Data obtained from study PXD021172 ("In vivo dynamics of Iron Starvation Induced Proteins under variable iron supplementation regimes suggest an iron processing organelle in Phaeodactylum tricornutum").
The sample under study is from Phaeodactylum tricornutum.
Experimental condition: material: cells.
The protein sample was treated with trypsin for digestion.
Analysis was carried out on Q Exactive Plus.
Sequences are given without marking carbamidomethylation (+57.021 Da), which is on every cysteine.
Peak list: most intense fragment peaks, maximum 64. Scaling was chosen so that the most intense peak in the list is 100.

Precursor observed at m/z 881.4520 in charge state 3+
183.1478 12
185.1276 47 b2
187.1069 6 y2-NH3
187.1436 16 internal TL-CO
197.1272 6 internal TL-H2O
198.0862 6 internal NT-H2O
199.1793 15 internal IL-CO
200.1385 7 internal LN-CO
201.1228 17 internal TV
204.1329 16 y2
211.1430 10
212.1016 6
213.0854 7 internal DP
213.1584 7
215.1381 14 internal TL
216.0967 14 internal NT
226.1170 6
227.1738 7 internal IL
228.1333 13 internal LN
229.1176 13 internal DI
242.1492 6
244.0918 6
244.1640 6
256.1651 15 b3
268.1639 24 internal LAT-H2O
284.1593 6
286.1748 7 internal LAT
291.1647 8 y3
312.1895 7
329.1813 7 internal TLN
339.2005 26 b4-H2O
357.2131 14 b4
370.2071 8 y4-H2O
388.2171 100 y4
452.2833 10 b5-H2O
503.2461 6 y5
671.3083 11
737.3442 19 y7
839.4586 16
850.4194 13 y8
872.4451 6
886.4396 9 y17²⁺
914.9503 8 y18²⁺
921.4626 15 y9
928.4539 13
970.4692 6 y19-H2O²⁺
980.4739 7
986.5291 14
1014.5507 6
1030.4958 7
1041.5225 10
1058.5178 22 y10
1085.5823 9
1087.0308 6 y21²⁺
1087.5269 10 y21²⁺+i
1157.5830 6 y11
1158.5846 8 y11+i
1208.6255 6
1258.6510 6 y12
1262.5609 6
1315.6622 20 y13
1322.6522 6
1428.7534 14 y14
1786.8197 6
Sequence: ALATLNTEGDDILGTVHAISFDPSGK
Probability correct: 99%
Mods: none; Elemental formula: C115H184N30O41; Calculated monoisotopic mass: 2641.3235 Da; Precursor error: +4.0 ppm; Protein match: Pre-mRNA-processing factor 19 (PTTT1_LOCUS17668, A0A8J9S4K9); Measured neutral mass: 2641.334 Da; Order taken from the database: A1-L2, N6-E8, D10-I12, S20-F21, G25-K26